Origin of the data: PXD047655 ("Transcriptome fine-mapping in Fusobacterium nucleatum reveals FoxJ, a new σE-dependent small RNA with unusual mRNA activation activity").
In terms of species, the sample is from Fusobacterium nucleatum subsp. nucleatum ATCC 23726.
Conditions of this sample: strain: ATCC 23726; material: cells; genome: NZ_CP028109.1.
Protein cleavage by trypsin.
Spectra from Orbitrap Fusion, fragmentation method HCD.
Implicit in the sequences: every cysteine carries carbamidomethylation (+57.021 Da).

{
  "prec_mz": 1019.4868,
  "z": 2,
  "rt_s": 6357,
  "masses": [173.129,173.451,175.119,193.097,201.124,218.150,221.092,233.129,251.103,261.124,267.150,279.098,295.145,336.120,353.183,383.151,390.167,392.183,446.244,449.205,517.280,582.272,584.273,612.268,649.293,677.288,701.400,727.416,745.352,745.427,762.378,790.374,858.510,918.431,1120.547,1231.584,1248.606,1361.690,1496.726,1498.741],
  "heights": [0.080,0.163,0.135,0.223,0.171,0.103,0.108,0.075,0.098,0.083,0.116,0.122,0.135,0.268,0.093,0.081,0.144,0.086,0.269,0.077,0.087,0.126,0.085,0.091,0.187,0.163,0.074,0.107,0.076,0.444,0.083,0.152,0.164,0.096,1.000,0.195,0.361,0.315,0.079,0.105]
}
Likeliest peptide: FFMNHLQPQALEFMER
Confidence in the match: 0.90
Mods: none | Mass error: -0.5 ppm | Matched intensity: 49% | Backbone bonds with an ion: 7 of 15 | Precursor neutral mass: 2036.959 Da | Order taken from the database: M3-N4, P8-E12, F13-E15
Peak identities:
- 175.119: y1
- 267.150: a2
- 295.145: b2
- 383.151: int. MNH
- 582.272: y4
- 649.293: a5
- 677.288: b5
- 762.378: a6
- 790.374: b6
- 918.431: b7
- 1120.547: y9
- 1231.584: y10-NH3
- 1248.606: y10
- 1361.690: y11
- 1498.741: y12